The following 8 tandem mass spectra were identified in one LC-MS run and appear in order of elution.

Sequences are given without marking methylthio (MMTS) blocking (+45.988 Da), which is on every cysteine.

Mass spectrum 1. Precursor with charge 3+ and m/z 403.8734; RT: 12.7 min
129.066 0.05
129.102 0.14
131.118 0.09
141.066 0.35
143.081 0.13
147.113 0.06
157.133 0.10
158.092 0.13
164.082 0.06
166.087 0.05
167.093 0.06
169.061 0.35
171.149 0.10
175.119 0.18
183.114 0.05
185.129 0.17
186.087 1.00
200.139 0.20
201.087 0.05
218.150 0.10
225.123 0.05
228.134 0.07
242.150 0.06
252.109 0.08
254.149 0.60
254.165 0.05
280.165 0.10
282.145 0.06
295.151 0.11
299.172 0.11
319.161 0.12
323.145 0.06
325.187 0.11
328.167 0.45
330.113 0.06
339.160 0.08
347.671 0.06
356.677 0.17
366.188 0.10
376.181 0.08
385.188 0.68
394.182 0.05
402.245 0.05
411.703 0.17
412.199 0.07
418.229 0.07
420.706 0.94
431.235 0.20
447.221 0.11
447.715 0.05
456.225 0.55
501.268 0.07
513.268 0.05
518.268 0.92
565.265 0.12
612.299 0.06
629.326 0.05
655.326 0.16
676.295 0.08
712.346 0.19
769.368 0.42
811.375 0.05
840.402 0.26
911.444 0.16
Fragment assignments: 175.119 = y1 +R, 431.235 = y3 +QQ, 518.268 = y4 +S, 655.326 = y5 +H, 328.167 = y5 2+, 712.346 = y6 +G, 356.677 = y6 2+, 769.368 = y7 +G, 385.188 = y7 2+, 840.402 = y8 +A, 420.706 = y8 2+, 911.444 = y9 +A, 456.225 = y9 2+, 186.087 = b2 +AN, 299.172 = b3 +I, 319.161 = y5-H2O 2+, 347.671 = y6-H2O 2+, 376.181 = y7-H2O 2+, 411.703 = y8-H2O 2+, 447.221 = y9-H2O 2+, 447.715 = y9-NH3 2+, 169.061 = b2-NH3, 282.145 = b3-NH3, 158.092 = a2, 129.066 = int AG, 143.081 = int AA, 157.133 = int IA-CO, 185.129 = int IA, 200.139 = int NI-CO, 228.134 = int NI, 252.109 = int GGH, 323.145 = int AGGH
Candidate: ANIAAGGHSQQR [99%]
Molecular formula: C48H80N20O17
Theoretical neutral mass: 1208.6010 Da
Precursor mass error: -2.2 ppm
Share of listed intensity explained: 73%

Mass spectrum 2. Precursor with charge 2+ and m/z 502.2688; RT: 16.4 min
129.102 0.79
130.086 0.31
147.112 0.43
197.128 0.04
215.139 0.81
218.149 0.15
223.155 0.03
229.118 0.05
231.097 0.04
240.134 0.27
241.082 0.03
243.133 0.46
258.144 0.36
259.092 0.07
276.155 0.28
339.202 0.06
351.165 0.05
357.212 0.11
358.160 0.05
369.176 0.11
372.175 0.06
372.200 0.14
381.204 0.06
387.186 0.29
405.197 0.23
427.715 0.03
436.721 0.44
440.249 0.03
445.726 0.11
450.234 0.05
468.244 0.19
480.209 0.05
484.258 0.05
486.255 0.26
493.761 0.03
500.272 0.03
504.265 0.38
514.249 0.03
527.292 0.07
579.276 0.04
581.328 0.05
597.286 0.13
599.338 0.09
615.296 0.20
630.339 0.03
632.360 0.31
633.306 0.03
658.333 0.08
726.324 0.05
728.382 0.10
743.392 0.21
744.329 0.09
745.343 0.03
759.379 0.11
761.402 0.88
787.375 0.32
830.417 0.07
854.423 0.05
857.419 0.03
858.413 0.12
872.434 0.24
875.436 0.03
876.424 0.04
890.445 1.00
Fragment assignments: 147.112 = y1 +K, 276.155 = y2 +E, 405.197 = y3 +E, 504.265 = y4 +V, 632.360 = y5 +K, 761.402 = y6 +E, 381.204 = y6 2+, 890.445 = y7 +E, 445.726 = y7 2+, 243.133 = b2 +IE, 372.175 = b3 +E, 500.272 = b4 +K, 599.338 = b5 +V, 728.382 = b6 +E, 857.419 = b7 +E, 129.102 = y1-H2O, 130.086 = y1-NH3, 258.144 = y2-H2O, 387.186 = y3-H2O, 486.255 = y4-H2O, 743.392 = y6-H2O, 372.200 = y6-H2O 2+, 872.434 = y7-H2O, 436.721 = y7-H2O 2+, 581.328 = b5-H2O, 215.139 = a2, 229.118 = int VE, 231.097 = int EE-CO, 241.082 = int EE-H2O, 259.092 = int EE, 339.202 = int EKV-H2O, 357.212 = int EKV, 358.160 = int VEE
Candidate: IEEKVEEK [99%]
Molecular formula: C43H74N10O17
Theoretical neutral mass: 1002.5233 Da
Precursor mass error: -0.3 ppm
Share of listed intensity explained: 77%

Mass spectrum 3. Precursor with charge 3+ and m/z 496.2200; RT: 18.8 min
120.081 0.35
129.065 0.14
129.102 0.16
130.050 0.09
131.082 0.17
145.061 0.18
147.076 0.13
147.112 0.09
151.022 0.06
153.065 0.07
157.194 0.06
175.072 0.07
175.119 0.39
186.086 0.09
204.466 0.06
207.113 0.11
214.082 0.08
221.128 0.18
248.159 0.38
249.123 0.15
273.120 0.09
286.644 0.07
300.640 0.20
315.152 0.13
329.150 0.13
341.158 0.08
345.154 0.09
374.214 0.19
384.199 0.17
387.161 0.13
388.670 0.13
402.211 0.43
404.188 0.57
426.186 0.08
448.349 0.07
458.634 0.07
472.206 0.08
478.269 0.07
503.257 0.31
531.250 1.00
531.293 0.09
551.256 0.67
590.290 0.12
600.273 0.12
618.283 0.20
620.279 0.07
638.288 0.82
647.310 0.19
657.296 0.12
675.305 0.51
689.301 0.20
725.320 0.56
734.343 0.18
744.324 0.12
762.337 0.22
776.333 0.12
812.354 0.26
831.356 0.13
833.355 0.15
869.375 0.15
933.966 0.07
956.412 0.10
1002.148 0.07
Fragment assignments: 175.119 = y1 +R, 404.188 = y3 +ND, 551.256 = y4 +F, 638.288 = y5 +S, 725.320 = y6 +S, 812.354 = y7 +S, 869.375 = y8 +G, 956.412 = y9 +S, 402.211 = b4, 531.250 = b5 +E, 618.283 = b6 +S, 675.305 = b7 +G, 762.337 = b8 +S, 273.120 = y2-NH3, 387.161 = y3-NH3, 620.279 = y5-H2O, 426.186 = y8-H2O 2+, 384.199 = b4-H2O, 600.273 = b6-H2O, 300.640 = b6-H2O 2+, 657.296 = b7-H2O, 329.150 = b7-H2O 2+, 744.324 = b8-H2O, 831.356 = b9-H2O, 374.214 = a4, 503.257 = a5, 590.290 = a6, 647.310 = a7, 734.343 = a8, 145.061 = int GS, 147.076 = int SS-CO, 175.072 = int SS, 120.081 = Imm-F
Candidate: RGSTESGSSSFNDR [99%]
Molecular formula: C57H91N21O26
Theoretical neutral mass: 1485.6444 Da
Precursor mass error: -4.2 ppm
Share of listed intensity explained: 73%

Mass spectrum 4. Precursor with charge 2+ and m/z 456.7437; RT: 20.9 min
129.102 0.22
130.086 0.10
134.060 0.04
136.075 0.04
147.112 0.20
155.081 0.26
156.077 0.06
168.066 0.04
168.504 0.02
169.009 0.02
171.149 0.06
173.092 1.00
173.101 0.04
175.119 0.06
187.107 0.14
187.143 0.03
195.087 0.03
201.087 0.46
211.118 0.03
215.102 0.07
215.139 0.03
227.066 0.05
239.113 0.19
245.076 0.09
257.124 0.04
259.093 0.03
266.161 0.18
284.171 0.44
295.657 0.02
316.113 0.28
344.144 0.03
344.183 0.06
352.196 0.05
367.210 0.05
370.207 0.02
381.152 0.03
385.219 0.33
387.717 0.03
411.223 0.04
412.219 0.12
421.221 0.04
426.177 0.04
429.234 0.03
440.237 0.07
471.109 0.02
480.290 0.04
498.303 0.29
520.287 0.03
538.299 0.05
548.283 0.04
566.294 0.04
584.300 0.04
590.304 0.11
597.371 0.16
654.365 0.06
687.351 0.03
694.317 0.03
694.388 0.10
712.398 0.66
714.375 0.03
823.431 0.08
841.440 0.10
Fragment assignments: 147.112 = y1 +K, 284.171 = y2 +H, 385.219 = y3 +T, 498.303 = y4 +L, 597.371 = y5 +V, 712.398 = y6 +D, 841.440 = y7 +E, 421.221 = y7 2+, 201.087 = b2 +AE, 316.113 = b3 +D, 129.102 = y1-H2O, 130.086 = y1-NH3, 266.161 = y2-H2O, 367.210 = y3-H2O, 480.290 = y4-H2O, 694.388 = y6-H2O, 823.431 = y7-H2O, 412.219 = y7-H2O 2+, 173.092 = a2, 187.107 = int DV-CO, 187.143 = int LT-CO, 211.118 = int TH-CO, 215.102 = int DV, 215.139 = int LT, 227.066 = int ED-H2O, 239.113 = int TH, 245.076 = int ED, 344.144 = int EDV, 352.196 = int LTH, 429.234 = int DVLT
Candidate: AEDVLTHK [99%]
Molecular formula: C39H65N11O14
Theoretical neutral mass: 911.4712 Da
Precursor mass error: +1.8 ppm
Share of listed intensity explained: 78%

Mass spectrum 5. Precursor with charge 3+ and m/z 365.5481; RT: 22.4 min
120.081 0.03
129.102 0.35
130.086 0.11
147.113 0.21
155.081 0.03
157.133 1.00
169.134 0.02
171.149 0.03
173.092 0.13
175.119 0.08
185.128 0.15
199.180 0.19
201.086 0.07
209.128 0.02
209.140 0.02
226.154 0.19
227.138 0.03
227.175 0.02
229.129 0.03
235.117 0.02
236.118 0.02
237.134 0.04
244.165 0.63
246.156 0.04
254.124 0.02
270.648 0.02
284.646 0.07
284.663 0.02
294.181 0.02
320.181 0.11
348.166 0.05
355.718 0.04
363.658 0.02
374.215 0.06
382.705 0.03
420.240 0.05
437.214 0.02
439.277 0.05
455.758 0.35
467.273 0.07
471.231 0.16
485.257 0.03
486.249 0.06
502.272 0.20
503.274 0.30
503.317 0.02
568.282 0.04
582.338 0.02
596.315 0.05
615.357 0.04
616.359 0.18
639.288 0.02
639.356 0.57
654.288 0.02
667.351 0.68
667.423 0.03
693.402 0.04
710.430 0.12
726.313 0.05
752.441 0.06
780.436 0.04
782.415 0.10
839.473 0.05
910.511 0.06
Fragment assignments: 147.113 = y1 +K, 244.165 = y2 +P, 710.430 = y6, 355.718 = y6 2+, 839.473 = y7 +E, 420.240 = y7 2+, 910.511 = y8 +A, 455.758 = y8 2+, 185.128 = b2 +AI, 129.102 = y1-H2O, 130.086 = y1-NH3, 226.154 = y2-H2O, 227.138 = y2-NH3, 693.402 = y6-NH3, 157.133 = a2, 294.181 = int PVP, 467.273 = int NRPV, 471.231 = int AENR
Candidate: AIAENRPVPK [99%]
Molecular formula: C48H83N15O14
Theoretical neutral mass: 1093.6244 Da
Precursor mass error: -1.8 ppm
Share of listed intensity explained: 49%

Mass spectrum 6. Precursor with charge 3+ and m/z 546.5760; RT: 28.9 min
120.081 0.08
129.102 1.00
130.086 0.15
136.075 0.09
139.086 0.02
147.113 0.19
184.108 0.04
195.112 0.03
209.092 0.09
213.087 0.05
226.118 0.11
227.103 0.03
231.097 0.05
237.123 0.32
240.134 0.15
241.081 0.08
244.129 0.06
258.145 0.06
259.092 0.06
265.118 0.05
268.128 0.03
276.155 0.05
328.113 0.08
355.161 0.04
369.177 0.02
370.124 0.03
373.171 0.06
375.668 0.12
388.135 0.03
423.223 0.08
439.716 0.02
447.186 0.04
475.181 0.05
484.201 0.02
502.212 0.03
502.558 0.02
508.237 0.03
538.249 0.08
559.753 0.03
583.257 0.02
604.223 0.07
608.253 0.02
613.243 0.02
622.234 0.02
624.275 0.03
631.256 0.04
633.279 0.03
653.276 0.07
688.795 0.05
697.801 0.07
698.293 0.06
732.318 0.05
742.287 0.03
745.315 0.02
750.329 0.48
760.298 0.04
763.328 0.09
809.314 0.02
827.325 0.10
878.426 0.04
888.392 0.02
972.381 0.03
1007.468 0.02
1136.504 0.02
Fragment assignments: 147.113 = y1 +K, 276.155 = y2 +E, 423.223 = y3 +F, 538.249 = y4 +D, 653.276 = y5 +D, 750.329 = y6 +P, 375.668 = y6 2+, 878.426 = y7 +K, 439.716 = y7 2+, 1007.468 = y8 +E, 1136.504 = y9 +E, 633.279 = y10 2+ +E, 697.801 = y11 2+ +E, 508.237 = y12 3+ +K, 244.129 = b2 +DK, 373.171 = b3 +E, 502.212 = b4 +E, 631.256 = b5 +E, 760.298 = b6 +E, 888.392 = b7 +K, 608.253 = b10 2+ +PDD, 129.102 = y1-H2O, 130.086 = y1-NH3, 258.145 = y2-H2O, 732.318 = y6-H2O, 559.753 = y9-H2O 2+, 624.275 = y10-H2O 2+, 688.795 = y11-H2O 2+, 226.118 = b2-H2O, 227.103 = b2-NH3, 355.161 = b3-H2O, 484.201 = b4-H2O, 613.243 = b5-H2O, 742.287 = b6-H2O, 213.087 = int PD, 231.097 = int EE-CO, 241.081 = int EE-H2O, 259.092 = int EE, 328.113 = int PDD, 370.124 = int EEE-H2O, 388.135 = int EEE, 475.181 = int PDDF, 604.223 = int PDDFE, 120.081 = Imm-F
Candidate: DKEEEEKPDDFEK [99%]
Molecular formula: C69H104N16O30
Theoretical neutral mass: 1636.7104 Da
Precursor mass error: -2.6 ppm
Share of listed intensity explained: 75%

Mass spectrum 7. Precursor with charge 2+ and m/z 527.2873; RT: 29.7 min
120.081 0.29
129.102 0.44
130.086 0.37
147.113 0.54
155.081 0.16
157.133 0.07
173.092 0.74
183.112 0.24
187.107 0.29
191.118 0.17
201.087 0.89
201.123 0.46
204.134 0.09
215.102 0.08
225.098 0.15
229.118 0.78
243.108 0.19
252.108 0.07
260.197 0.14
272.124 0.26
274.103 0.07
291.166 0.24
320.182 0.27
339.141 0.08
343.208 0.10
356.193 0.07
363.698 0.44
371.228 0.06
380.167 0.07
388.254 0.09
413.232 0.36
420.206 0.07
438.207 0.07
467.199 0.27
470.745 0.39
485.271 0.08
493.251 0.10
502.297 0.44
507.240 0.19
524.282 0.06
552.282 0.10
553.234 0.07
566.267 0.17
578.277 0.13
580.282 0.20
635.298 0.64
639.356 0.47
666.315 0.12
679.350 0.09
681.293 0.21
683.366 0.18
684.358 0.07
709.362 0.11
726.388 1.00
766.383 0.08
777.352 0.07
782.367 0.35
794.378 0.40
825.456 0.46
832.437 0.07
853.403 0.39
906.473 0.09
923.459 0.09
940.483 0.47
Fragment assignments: 147.113 = y1 +K, 260.197 = y2 +I, 388.254 = y3 +Q, 502.297 = y4 +N, 639.356 = y5 +H, 320.182 = y5 2+, 726.388 = y6 +S, 363.698 = y6 2+, 825.456 = y7 +V, 413.232 = y7 2+, 940.483 = y8 +D, 470.745 = y8 2+, 229.118 = b2 +LD, 552.282 = b5 +VSH, 666.315 = b6 +N, 794.378 = b7 +Q, 129.102 = y1-H2O, 130.086 = y1-NH3, 371.228 = y3-NH3, 485.271 = y4-NH3, 709.362 = y6-NH3, 923.459 = y8-NH3, 777.352 = b7-NH3, 201.123 = a2, 524.282 = a5, 766.383 = a7, 187.107 = int VS, 215.102 = int DV, 225.098 = int SH, 243.108 = int NQ, 252.108 = int HN, 339.141 = int SHN, 356.193 = int NQI, 380.167 = int HNQ, 438.207 = int VSHN, 467.199 = int SHNQ, 493.251 = int HNQI
Candidate: LDVSHNQIK [99%]
Molecular formula: C45H76N14O15
Theoretical neutral mass: 1052.5615 Da
Precursor mass error: -1.3 ppm
Share of listed intensity explained: 61%

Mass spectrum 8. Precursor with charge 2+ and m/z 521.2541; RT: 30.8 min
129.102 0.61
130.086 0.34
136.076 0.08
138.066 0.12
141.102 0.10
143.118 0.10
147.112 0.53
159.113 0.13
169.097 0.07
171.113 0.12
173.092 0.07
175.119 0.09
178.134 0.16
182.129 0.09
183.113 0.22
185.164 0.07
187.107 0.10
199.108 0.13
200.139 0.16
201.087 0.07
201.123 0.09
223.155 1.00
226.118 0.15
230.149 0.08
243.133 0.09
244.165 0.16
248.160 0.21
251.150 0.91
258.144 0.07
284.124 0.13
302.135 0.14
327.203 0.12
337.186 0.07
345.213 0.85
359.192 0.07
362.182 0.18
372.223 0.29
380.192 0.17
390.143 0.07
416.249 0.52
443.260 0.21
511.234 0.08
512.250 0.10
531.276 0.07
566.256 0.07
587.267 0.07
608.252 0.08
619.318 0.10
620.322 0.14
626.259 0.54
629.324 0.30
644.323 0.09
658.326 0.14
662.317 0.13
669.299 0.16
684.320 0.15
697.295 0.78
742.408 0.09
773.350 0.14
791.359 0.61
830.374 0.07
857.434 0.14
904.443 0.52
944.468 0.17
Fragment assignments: 147.112 = y1 +K, 248.160 = y2 +T, 345.213 = y3 +P, 416.249 = y4 +A, 531.276 = y5 +D, 662.317 = y6 +M, 791.359 = y7 +E, 904.443 = y8 +L, 251.150 = b2 +HL, 380.192 = b3 +E, 511.234 = b4 +M, 626.259 = b5 +D, 697.295 = b6 +A, 129.102 = y1-H2O, 130.086 = y1-NH3, 230.149 = y2-H2O, 327.203 = y3-H2O, 773.350 = y7-H2O, 362.182 = b3-H2O, 608.252 = b5-H2O, 223.155 = a2, 669.299 = a6, 512.250 = precursor-H2O 2+, 141.102 = int AP-CO, 169.097 = int AP, 171.113 = int PT-CO, 199.108 = int PT, 243.133 = int LE, 284.124 = int DAP
Candidate: HLEMDAPTK [99%]
Molecular formula: C44H72N12O15S
Theoretical neutral mass: 1040.4961 Da
Precursor mass error: -2.3 ppm
Share of listed intensity explained: 68%

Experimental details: The analysed material came from Marchantia polymorpha. The digestion used trypsin. Instrument: Orbitrap Exploris 480, HCD.